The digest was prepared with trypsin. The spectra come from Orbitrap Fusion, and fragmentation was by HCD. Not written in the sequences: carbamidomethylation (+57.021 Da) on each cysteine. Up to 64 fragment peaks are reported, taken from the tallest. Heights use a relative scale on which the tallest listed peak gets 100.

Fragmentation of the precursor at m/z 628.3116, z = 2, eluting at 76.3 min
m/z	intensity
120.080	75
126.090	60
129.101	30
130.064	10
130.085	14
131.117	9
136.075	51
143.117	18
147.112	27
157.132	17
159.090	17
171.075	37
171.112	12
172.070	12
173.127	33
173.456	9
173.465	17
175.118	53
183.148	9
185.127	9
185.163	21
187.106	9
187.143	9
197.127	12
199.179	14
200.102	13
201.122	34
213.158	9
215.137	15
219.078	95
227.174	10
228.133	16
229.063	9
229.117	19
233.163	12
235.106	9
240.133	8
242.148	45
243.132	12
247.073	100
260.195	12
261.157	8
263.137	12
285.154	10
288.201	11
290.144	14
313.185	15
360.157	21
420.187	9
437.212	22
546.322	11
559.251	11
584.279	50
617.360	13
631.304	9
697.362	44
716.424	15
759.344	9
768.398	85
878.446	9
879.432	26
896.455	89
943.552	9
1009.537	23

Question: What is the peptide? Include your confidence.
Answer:
1. DMIQALFFDR - confident, 99%

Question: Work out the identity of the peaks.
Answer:
  120.080 F immonium
  157.132 AL-CO internal
  175.118 y1+
  185.127 AL internal
  200.102 QA internal
  219.078 a2+
  229.063 b2-H2O+
  233.163 LF-CO internal
  242.148 IQ internal
  247.073 b2+
  261.157 LF internal
  290.144 y2+
  313.185 IQA internal
  360.157 b3+
  420.187 y3-NH3+
  437.212 y3+
  559.251 b5+
  584.279 y4+
  697.362 y5+
  768.398 y6+
  878.446 y7-H2O+
  879.432 y7-NH3+
  896.455 y7+
  1009.537 y8+

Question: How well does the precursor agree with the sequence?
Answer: Calculated m/z 628.3106 implies an error of +1.6 ppm.

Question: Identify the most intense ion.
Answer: That peak, m/z 247.073, is b2+: the first 2 residues (DM), charge 1+.

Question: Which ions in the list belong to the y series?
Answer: y1, y2, y3, y4, y5, y6, y7 and y8.